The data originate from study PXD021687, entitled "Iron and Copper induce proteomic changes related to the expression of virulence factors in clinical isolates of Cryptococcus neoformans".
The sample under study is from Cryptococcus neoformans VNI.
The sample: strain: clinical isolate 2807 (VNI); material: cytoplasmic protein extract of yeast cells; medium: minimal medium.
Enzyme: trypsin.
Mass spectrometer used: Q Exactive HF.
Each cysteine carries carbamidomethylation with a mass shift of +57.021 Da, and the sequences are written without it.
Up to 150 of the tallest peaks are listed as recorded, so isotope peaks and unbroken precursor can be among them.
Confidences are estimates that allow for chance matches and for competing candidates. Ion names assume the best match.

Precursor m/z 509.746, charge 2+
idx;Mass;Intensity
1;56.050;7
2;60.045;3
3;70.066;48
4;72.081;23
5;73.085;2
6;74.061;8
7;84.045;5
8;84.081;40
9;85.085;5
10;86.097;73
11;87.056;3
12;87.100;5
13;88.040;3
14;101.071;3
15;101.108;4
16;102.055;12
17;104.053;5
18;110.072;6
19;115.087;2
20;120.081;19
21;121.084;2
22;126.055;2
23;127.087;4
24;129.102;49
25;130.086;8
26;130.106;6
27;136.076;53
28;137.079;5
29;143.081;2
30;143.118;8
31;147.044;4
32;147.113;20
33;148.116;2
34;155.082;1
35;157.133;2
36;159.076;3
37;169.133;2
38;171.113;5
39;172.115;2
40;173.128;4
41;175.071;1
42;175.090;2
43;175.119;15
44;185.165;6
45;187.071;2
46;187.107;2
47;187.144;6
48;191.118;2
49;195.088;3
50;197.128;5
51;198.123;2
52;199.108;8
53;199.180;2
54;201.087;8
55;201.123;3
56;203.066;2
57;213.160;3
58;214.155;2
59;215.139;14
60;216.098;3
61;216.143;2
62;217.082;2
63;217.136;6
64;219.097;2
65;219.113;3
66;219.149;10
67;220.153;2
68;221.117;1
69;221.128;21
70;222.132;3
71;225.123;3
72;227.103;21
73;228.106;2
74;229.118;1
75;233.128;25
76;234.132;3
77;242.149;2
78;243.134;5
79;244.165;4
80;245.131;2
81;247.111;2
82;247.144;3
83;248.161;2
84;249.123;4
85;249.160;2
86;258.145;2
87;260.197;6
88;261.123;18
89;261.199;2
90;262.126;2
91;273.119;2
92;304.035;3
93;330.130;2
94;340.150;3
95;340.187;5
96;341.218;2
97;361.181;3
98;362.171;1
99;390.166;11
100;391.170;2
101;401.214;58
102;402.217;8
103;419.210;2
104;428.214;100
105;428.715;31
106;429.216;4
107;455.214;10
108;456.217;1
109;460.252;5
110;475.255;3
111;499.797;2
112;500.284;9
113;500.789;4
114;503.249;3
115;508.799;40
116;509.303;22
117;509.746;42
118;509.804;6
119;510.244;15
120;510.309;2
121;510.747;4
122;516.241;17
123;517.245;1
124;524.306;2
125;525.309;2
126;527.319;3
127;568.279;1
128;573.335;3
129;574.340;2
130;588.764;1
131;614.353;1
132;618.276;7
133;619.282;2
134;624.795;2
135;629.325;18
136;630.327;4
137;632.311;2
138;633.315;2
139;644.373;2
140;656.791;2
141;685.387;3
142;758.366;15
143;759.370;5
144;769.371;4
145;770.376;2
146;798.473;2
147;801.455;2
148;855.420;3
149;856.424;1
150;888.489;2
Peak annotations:
mz,ion
70.066,imm. P
84.045,imm. E-18
86.097,imm. L/I
87.100,imm. L/I M+1
88.040,imm. D
102.055,imm. E
136.076,imm. Y
137.079,imm. Y M+1
175.119,y1
199.108,internal-PE-28
201.123,internal-ID-28
215.139,internal-EI-28
216.143,internal-EI-28 M+1
225.123,internal-EI-18
227.103,internal-PE
228.106,internal-PE M+1
229.118,internal-ID
233.128,a2
234.132,a2 M+1
243.134,internal-EI
261.123,b2
262.126,b2 M+1
340.187,internal-PEI
362.171,a3
390.166,b3
391.170,b3 M+1
401.214,y3
402.217,y3 M+1
419.210,y7-18^2
428.214,y7^2
428.715,y7^2 M+1
429.216,y7^2 M+2
455.214,internal-PEID
456.217,internal-PEID M+1
475.255,a4
503.249,b4
509.746,precursor^2
510.244,precursor^2 M+1
510.747,precursor^2 M+2
516.241,y4
517.245,y4 M+1
618.276,b5
619.282,b5 M+1
629.325,y5
630.327,y5 M+1
758.366,y6
759.370,y6 M+1
855.420,y7
856.424,y7 M+1
Interpretation: YPEIDPER
Assignment confidence: 99%
Modified residues: none; Chemical formula: C45H67N11O16; Theoretical neutral mass: 1017.4767 Da; Intensity explained: 57%; Bonds covered: 6 of 7; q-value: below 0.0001; Taxon: Cryptococcus neoformans; Measured neutral mass: 1017.477 Da